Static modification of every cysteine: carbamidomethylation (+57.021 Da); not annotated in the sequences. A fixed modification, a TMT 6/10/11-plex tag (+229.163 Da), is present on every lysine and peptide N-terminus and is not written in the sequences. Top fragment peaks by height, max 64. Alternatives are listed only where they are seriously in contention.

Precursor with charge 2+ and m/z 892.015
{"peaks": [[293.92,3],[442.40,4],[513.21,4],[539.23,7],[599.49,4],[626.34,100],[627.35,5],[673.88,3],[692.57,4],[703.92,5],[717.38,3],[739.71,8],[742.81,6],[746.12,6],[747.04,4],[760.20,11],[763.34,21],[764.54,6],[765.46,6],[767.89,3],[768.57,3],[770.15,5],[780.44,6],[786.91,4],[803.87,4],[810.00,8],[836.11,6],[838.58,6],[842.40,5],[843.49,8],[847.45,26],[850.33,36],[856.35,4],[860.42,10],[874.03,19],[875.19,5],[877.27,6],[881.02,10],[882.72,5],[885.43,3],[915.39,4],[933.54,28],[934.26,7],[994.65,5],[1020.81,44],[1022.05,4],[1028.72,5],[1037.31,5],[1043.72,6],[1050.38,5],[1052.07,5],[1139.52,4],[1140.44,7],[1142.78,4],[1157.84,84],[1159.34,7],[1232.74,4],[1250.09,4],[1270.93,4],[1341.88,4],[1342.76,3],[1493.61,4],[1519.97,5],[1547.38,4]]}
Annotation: {"763.34": "y7+", "850.33": "y8+ +S", "1157.84": "y11+ +PPL", "442.40": "b2+ +LV", "513.21": "b3+ +A", "626.34": "b4+ +L", "933.54": "b7+ +PPL", "1020.81": "b8+ +S", "1232.74": "b10+ +PD", "1139.52": "y11-H2O+", "1140.44": "y11-NH3+", "627.35": "b4+ 13C", "764.54": "y7+ 13C"}
Rank 1: LVALPPLSPDLFNSA (fairly confident)
PTMs: only the fixed ones
Bonds covered: 6 of 14

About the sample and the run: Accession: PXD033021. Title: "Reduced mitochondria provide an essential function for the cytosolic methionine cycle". The sample was taken from Paratrimastix pyriformis. Experimental condition: material: cells; tmt channels: differential centrifugation subcellular fractions (LOPIT). Protein cleavage by trypsin. Spectra were recorded on Orbitrap Fusion using CID fragmentation. The fragment scans are low resolution (about ±0.5 m/z).